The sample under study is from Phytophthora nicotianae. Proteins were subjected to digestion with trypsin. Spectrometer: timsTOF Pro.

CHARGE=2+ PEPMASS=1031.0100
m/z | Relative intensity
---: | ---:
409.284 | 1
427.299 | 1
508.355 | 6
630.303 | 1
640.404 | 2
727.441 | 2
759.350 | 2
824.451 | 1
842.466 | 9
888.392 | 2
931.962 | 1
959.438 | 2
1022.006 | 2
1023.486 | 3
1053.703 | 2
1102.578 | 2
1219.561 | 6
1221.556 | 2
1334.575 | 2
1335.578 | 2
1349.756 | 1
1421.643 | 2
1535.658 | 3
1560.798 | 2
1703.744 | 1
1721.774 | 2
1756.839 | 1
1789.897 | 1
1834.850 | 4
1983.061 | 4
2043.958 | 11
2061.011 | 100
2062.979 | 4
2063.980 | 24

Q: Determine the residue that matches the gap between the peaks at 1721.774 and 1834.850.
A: The gap amounts to 113.076; the matching residue is leucine or isoleucine (L/I) at residue mass 113.084.

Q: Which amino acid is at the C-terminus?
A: Lysine (K).

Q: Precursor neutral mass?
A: The value is 2060.005 Da, the product of (m/z − 1.00728) and 2.

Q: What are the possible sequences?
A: IIISVNSDPYAEEDGDVPK
Confidence: 0.99

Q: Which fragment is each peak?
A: 409.284 [b4-H2O], 427.299 [b4], 508.355 [b5-H2O], 630.303 [y6], 640.404 [b6], 727.441 [b7], 759.350 [y7], 824.451 [b8-H2O], 842.466 [b8], 888.392 [y8], 959.438 [y9], 1022.006 [parent-H2O(2+)], 1102.578 [b10], 1219.561 [y11], 1334.575 [y12], 1335.578 [y12 M+1], 1535.658 [y14], 1703.744 [y16-H2O], 1721.774 [y16], 1834.850 [y17], 2061.011 [parent]